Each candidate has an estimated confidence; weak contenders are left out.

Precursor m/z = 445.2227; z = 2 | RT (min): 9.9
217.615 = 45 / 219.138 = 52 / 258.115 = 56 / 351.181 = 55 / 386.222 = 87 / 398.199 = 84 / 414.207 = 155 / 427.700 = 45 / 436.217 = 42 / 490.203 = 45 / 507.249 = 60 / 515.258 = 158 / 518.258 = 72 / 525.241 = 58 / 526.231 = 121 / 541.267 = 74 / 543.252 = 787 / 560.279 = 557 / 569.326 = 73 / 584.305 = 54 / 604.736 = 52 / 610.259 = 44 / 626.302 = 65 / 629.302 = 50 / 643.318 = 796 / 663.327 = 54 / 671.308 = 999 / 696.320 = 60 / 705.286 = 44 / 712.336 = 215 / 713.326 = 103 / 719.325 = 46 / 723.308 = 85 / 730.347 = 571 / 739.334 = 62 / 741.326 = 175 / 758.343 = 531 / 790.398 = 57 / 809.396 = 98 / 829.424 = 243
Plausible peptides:
- RQEEQSI - probable
Elemental formula: C35H60N12O15; Precursor error: +0.8 ppm; Bond coverage: 4 of 6; Protein: Uncharacterized protein (SAMN05444388_102342, A0A1M6X823); Species: Flavobacterium johnsoniae; Observed mass: 888.431 Da; Residues whose order the peaks leave open: R1-E3
Identified fragments: 219.138 is y(2), 414.207 is b(3), 543.252 is b(4), 671.308 is b(5), 758.343 is b(6), 525.241 is b(4)-H2O, 526.231 is b(4)-NH3, 741.326 is b(6)-NH3, 386.222 is a(3), 515.258 is a(4), 643.318 is a(5), 730.347 is a(6), 436.217 is parent-H2O++

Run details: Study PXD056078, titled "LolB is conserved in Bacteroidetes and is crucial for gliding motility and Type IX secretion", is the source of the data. The sample derives from Flavobacterium johnsoniae. Digestion enzyme: trypsin. Data were collected on timsTOF Pro.